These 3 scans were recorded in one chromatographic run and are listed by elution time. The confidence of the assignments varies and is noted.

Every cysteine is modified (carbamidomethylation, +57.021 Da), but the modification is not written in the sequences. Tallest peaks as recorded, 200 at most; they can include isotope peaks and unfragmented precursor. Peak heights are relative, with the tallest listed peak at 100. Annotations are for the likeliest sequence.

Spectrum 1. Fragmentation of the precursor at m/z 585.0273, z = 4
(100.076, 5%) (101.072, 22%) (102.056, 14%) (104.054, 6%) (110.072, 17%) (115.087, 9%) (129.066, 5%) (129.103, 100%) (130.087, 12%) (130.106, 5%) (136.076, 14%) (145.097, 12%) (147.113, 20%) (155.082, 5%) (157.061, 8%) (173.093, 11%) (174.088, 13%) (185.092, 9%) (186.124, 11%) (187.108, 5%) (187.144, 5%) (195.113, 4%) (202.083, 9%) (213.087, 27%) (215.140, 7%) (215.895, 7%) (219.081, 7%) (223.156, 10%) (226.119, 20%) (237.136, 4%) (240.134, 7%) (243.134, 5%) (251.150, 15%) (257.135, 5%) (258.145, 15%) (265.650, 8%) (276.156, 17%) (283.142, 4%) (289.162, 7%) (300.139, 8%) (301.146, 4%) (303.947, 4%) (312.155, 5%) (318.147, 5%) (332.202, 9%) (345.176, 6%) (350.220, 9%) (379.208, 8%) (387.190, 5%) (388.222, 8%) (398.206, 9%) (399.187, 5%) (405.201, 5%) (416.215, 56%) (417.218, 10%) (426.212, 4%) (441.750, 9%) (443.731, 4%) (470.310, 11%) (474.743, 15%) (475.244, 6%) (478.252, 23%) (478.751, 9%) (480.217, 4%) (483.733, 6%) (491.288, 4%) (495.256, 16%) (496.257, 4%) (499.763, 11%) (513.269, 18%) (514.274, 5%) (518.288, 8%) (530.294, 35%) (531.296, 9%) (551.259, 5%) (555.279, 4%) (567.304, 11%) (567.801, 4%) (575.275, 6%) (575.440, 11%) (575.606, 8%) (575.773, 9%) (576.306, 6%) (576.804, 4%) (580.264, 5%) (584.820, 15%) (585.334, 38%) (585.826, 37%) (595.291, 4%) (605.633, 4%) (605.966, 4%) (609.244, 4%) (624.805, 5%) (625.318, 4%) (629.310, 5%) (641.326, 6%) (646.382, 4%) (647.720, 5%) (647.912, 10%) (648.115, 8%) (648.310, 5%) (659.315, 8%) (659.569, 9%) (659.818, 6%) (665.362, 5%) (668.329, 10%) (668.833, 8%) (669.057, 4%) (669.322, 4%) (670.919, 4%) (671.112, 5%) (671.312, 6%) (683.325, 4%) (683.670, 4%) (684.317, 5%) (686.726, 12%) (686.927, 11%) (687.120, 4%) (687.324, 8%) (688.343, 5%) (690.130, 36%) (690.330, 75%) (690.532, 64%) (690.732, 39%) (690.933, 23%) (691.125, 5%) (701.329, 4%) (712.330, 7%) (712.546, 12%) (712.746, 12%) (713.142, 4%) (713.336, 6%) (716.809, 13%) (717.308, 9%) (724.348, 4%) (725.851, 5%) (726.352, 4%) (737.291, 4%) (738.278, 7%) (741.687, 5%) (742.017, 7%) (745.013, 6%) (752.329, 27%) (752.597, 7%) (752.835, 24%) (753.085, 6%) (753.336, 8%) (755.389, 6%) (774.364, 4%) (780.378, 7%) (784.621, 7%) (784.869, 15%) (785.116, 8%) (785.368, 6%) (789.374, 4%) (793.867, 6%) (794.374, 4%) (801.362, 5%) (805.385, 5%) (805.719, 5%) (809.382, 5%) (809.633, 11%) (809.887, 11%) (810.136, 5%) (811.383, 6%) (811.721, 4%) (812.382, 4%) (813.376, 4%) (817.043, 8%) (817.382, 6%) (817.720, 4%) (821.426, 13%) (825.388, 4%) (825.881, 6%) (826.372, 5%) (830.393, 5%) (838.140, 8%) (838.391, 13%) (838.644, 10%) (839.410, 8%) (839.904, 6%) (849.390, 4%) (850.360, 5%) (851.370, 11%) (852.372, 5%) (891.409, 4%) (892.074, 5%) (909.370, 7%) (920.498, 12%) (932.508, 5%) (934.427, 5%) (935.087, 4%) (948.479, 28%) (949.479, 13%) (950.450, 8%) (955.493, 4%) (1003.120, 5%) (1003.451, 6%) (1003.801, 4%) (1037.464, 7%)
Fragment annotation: 101.072: Imm-Q; 110.072: Imm-H; 129.103: y_1-H2O; 130.087: y_1-NH3; 130.106: y_1-H2O 13C; 136.076: Imm-Y; 147.113: y_1; 174.088: a_2; 202.083: b_2; 258.145: y_2-NH3; 426.212: y_8 2+; 474.743: y_9 2+; 475.244: y_9 2+ 13C; 495.256: y_4; 496.257: y_4 13C; 567.304: y_11 2+; 567.801: y_11 2+ 13C; 605.633: y_18 3+; 605.966: y_18 3+ 13C; 629.310: y_19 3+; 659.315: y_13-H2O 2+; 659.818: y_13-H2O 2+ 13C; 665.362: y_6; 668.329: y_13 2+; 668.833: y_13 2+ 13C; 683.670: y_20 3+; 725.851: y_14 2+; 726.352: y_14 2+ 13C; 741.687: y_22 3+; 742.017: y_22 3+ 13C; 780.378: y_7; 830.393: y_17-H2O 2+; 839.410: y_17 2+; 839.904: y_17 2+ 13C; 948.479: y_9; 949.479: y_9 13C
Top hit: NSSYAHGGLDSN[Deamidated]GKPADAVYGQK - fairly high, 90%

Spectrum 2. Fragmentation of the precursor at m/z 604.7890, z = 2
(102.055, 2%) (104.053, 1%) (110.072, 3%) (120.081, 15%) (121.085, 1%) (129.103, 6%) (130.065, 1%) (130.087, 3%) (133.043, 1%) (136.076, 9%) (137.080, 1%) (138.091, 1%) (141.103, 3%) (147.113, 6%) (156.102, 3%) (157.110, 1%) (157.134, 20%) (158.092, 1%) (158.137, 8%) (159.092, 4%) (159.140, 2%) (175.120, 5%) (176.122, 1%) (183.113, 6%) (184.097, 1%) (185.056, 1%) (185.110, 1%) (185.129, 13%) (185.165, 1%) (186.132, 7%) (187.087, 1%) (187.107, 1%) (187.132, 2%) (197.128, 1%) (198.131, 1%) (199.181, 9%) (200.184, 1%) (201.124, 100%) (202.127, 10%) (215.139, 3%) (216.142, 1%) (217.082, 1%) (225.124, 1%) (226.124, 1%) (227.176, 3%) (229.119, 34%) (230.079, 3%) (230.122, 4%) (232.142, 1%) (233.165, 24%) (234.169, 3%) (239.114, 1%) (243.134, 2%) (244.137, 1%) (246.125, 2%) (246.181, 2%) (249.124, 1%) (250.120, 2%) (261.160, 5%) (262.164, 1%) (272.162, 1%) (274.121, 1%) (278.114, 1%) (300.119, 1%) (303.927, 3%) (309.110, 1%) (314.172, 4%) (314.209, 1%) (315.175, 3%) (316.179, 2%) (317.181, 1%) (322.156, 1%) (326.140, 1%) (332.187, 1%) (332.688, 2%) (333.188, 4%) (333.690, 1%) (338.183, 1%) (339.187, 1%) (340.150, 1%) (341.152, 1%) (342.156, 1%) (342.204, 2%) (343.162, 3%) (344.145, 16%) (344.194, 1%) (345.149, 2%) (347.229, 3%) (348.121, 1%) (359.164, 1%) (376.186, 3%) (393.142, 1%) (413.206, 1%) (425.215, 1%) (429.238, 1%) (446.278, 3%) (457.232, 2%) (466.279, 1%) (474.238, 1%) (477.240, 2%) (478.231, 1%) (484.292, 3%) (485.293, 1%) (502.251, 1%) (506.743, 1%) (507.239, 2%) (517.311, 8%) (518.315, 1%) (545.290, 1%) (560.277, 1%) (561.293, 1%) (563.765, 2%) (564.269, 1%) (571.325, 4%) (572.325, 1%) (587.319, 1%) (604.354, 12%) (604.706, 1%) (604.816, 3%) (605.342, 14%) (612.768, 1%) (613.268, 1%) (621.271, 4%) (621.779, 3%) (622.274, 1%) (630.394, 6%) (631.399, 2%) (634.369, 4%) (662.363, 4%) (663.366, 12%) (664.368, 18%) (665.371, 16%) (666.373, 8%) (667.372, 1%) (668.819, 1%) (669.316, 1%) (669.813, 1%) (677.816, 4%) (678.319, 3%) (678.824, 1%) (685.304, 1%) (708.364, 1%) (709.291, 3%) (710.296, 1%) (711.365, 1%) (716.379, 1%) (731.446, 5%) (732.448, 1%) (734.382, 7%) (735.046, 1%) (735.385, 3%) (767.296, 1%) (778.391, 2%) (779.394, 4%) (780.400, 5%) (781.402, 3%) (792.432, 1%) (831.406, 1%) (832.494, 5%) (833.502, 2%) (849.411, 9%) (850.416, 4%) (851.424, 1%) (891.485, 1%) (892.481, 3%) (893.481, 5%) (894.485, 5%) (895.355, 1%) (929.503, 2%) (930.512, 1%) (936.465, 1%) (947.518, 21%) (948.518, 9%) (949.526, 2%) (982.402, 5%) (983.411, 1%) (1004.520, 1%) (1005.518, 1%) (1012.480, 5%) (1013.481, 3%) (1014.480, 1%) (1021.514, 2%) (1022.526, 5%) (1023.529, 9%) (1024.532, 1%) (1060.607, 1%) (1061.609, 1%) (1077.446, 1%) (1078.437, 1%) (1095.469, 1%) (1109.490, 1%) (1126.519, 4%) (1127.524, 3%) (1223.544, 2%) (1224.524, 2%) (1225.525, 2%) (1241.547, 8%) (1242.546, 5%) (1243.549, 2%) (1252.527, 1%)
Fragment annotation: 157.110: y_1-H2O; 158.092: y_1-NH3; 159.092: Imm-W; 175.120: y_1; 176.122: y_1 13C; 199.181: a_2; 200.184: a_2 13C; 227.176: b_2; 314.209: b_3; 507.239: y_3; 587.319: b_5; 709.291: y_5; 710.296: y_5 13C; 982.402: y_7; 983.411: y_7 13C
Top hit: LLSWSDNW[Dioxidation]R - low, 40%

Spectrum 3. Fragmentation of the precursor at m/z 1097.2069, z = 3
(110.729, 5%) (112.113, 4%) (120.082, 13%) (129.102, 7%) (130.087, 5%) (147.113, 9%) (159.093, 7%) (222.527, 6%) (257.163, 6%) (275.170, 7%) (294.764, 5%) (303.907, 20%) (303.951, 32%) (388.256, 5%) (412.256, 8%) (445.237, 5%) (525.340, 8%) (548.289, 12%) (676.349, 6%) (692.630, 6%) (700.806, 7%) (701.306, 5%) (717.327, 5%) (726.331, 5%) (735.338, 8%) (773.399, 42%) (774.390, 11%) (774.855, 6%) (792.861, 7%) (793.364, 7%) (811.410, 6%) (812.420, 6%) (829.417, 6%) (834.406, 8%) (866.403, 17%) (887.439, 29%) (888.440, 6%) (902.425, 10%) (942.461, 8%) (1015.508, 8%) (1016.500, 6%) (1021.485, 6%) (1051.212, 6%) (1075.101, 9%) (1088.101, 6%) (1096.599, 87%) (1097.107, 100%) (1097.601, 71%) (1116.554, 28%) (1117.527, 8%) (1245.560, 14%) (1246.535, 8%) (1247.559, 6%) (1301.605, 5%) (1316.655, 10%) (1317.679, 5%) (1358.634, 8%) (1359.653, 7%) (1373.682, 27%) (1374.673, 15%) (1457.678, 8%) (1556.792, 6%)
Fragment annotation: 120.082: Imm-F; 129.102: y_1-H2O; 130.087: y_1-NH3; 147.113: y_1; 159.093: Imm-W; 257.163: y_2-H2O; 275.170: y_2; 388.256: y_3; 548.289: y_4; 676.349: y_5; 700.806: b_12 2+; 701.306: b_12 2+ 13C; 773.399: y_6; 811.410: b_7; 812.420: b_7 13C; 866.403: b_15 2+; 887.439: y_7; 888.440: y_7 13C; 1015.508: y_8; 1021.485: b_19-H2O 2+; 1116.554: y_9; 1316.655: y_11; 1373.682: y_12
Top hit: FDIHQGIAGDCWFLAALGSLTQNPQCLQK at M+1 - high, 99%

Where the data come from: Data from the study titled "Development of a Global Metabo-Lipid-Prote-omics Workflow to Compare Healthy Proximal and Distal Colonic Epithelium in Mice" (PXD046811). The sample under study is from Mus musculus. Sample details: genotype: wild type; health: healthy. Digested with trypsin. Acquisition: HCD on Q Exactive HF-X.